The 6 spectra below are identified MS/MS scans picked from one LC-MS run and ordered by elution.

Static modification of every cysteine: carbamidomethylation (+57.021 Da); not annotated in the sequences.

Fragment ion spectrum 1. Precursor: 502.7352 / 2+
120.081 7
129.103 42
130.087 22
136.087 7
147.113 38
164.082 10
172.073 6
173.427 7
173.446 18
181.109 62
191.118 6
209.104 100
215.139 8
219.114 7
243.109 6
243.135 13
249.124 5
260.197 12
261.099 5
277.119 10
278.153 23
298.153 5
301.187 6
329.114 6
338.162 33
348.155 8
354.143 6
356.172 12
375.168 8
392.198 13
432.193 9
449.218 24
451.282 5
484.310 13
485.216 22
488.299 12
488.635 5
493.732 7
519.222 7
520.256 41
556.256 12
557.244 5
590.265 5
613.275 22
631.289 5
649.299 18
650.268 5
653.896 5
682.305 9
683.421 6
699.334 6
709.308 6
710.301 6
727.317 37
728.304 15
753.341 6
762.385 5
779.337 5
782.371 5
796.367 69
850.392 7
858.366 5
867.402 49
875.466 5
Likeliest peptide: HAFEAGNMK 99%
What each peak is:
- F immonium, 120.081
- y1-H2O, 129.103
- y1-NH3, 130.087
- y1, 147.113
- GN internal, 172.073
- a2, 181.109
- AF-CO internal, 191.118
- b2, 209.104
- AF internal, 219.114
- b4²⁺, 243.109
- FE-CO internal, 249.124
- FE internal, 277.119
- y2, 278.153
- b3-H2O, 338.162
- AFE internal, 348.155
- b3, 356.172
- y3-NH3, 375.168
- y3, 392.198
- y4-NH3, 432.193
- y4, 449.218
- b4, 485.216
- precursor-H2O²⁺, 493.732
- y5, 520.256
- b5, 556.256
- b6, 613.275
- y6-H2O, 631.289
- y6, 649.299
- b7-H2O, 709.308
- b7, 727.317
- y7-NH3, 779.337
- y7, 796.367
- b8, 858.366
- y8, 867.402

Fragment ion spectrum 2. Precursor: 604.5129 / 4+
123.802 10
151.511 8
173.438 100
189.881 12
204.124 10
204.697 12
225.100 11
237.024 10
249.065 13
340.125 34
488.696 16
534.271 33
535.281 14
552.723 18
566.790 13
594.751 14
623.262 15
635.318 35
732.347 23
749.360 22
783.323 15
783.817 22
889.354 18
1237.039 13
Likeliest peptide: HSDPEWHSQTTSGDTNTCNIK 90%
What each peak is:
- b2, 225.100
- b3, 340.125
- b8²⁺, 488.696
- y4, 534.271
- b9²⁺, 552.723
- y5, 635.318
- y6-NH3, 732.347
- y6, 749.360
- b14²⁺, 783.323
- b7, 889.354

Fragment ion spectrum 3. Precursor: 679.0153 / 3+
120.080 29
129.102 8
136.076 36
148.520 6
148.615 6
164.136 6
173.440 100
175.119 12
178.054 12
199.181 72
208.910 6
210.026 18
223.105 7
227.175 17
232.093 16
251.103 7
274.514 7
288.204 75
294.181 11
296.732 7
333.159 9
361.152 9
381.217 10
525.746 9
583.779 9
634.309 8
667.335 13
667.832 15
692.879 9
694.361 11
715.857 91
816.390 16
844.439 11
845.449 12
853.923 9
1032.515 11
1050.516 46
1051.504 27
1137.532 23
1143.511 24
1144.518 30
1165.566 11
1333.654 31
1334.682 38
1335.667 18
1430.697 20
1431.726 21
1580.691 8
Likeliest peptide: IISGSFPPVSPHYSYDLR 90%
What each peak is:
- F immonium, 120.080
- Y immonium, 136.076
- y1, 175.119
- a2, 199.181
- b2, 227.175
- SGS internal, 232.093
- YS internal, 251.103
- y2, 288.204
- PPV internal, 294.181
- y11²⁺, 667.335
- y11²⁺+i, 667.832
- y12²⁺, 715.857
- y6, 816.390
- y9, 1137.532
- y11, 1333.654
- y12, 1430.697

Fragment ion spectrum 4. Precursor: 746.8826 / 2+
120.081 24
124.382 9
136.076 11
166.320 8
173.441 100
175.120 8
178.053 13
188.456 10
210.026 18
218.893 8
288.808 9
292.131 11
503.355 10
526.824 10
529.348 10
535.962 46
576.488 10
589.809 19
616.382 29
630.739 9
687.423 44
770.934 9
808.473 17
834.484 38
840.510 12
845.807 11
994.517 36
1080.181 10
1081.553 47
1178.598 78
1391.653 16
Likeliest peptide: LSNPSCFASLAGLR 99%
What each peak is:
- F immonium, 120.081
- y1, 175.120
- y5, 529.348
- y11²⁺, 589.809
- y6, 616.382
- y7, 687.423
- y8, 834.484
- y9, 994.517
- y10, 1081.553
- y11, 1178.598

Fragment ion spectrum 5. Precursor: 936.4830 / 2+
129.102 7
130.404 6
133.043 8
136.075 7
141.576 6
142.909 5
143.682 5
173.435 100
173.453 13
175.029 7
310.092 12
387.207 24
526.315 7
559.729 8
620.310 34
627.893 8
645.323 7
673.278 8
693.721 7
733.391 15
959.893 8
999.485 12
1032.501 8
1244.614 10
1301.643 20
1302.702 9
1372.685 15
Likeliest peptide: LLCLAGGPELDLPSSAMK 90%
What each peak is:
- y1-H2O, 129.102
- C(cam) immonium, 133.043
- b3, 387.207
- y6, 620.310
- y7, 733.391
- y12, 1244.614
- y13, 1301.643
- y14, 1372.685

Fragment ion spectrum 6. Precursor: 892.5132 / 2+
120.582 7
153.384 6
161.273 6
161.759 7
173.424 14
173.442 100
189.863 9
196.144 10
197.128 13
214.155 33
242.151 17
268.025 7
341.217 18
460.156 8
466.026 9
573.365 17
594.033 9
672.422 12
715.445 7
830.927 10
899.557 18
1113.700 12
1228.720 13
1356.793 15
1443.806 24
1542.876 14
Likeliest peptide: QLVSGADTLNLVAEILK 99%
What each peak is:
- a2, 214.155
- b2, 242.151
- b3, 341.217
- y5, 573.365
- y6, 672.422
- y8, 899.557
- y10, 1113.700
- y11, 1228.720
- y13, 1356.793
- y14, 1443.806
- y15, 1542.876

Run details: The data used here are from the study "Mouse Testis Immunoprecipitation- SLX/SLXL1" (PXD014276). The analysed material came from Mus musculus. Immunoprecipitation of SLX/SLXL1 from mouse testis lysate followed by mass spectrometry. Testes from wild type, Slx knockout, Slxl1 knockout and double knockout males were compared to identify interacting proteins. Recorded for this sample: material: testis lysate; treatment: SLX/SLXL1 antibody immunoprecipitation. The proteins had been digested by trypsin. The technique used to fragment the peptides was HCD.